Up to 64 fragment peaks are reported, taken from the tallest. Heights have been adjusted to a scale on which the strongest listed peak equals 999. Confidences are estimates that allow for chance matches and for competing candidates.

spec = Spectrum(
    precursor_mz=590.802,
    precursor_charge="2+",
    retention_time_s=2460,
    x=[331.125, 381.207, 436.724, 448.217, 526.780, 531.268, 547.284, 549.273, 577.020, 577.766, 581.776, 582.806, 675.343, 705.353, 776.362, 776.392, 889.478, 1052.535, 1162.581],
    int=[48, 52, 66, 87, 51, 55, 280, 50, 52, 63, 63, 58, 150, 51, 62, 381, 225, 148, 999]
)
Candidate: QYITQVTGDR
Certainty: 99%
Monoisotopic mass: 1179.5884 Da
Bond coverage: 6 of 9
From protein: Uncharacterized protein (A0A6M4B9K2)
Location: 412-421
Order not fixed by the main ion series: T7-R10
Peak annotations:
  776.392 y7
  547.284 y5
  889.478 y8
  675.343 y6
  1052.535 y9
  448.217 y4
  436.724 y8-NH3²⁺
  526.780 y9²⁺

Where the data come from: Protease for the digest: trypsin. Acquired on timsTOF HT.